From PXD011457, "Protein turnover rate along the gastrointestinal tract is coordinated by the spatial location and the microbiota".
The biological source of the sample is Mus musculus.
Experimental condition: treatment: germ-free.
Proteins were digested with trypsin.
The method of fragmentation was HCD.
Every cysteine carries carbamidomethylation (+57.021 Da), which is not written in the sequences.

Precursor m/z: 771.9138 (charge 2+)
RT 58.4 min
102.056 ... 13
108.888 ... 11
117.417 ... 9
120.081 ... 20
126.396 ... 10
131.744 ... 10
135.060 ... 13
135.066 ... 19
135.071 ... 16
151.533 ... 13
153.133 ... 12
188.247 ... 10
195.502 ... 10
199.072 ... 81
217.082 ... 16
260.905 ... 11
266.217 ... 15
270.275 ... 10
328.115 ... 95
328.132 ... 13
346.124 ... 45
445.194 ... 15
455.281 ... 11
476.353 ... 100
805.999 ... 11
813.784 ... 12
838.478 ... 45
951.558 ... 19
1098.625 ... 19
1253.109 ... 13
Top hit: DTEVFICTTPLLK(+6)
Conf.: near certain
PTMs: a heavy SILAC label on K13
Calculated monoisotopic mass: 1541.8107 Da
Precursor mass error: +1.5 ppm
Matched intensity: 71%
Cleavages seen: 8 of 12
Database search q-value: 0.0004
Taxon: Mus musculus
Neutral mass: 1541.813 Da
Order not fixed by the main ion series: D1-T2, C7-T9, P10-L11
Annotation: y1 at 153.13; y2 at 266.22; y4 at 476.35; y7 at 838.48; y8 at 951.56; y9 at 1098.63; b2 at 217.08; b3 at 346.12; b4 at 445.19; b2-H2O at 199.07; b3-H2O at 328.12; immonium E at 102.06; immonium F at 120.08